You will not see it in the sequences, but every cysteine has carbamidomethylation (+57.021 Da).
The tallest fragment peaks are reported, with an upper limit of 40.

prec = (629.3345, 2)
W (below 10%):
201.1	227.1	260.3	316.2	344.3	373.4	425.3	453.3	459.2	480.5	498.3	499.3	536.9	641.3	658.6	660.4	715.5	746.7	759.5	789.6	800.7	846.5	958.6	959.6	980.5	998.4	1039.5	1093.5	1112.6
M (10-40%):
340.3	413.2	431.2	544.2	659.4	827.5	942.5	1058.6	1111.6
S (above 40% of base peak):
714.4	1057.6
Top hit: SLDDLDPELIK [70%]; alternatively SLDDLDPELLK [30%]
Mass alone cannot separate the I and L versions.
Precursor neutral mass: 1256.654 Da
Peak annotations (top candidate): 260.3: y2; 373.4: y3; 714.4: y6; 827.5: y7; 942.5: y8; 1057.6: y9; 201.1: b2; 316.2: b3; 431.2: b4; 544.2: b5; 659.4: b6; 998.4: b9; 1111.6: b10; 1039.5: y9-18; 413.2: b4-18; 641.3: b6-18; 980.5: b9-18; 1093.5: b10-18; 660.4: b6 M+1; 715.5: y6 M+1; 1058.6: y9 M+1; 1112.6: b10 M+1

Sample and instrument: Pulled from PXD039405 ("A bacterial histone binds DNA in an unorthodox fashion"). Experimental condition: organism: Bdellovibrio bacteriovorus; material: cells; extract: sucrose gradient top fraction (soluble cytosolic proteins); method: LTQ Orbitrap Velos, CID, 120 min stepped gradient. Digestion enzyme: trypsin. For these spectra the fragmentation method was CID. The fragment scans are low resolution (about ±0.5 m/z).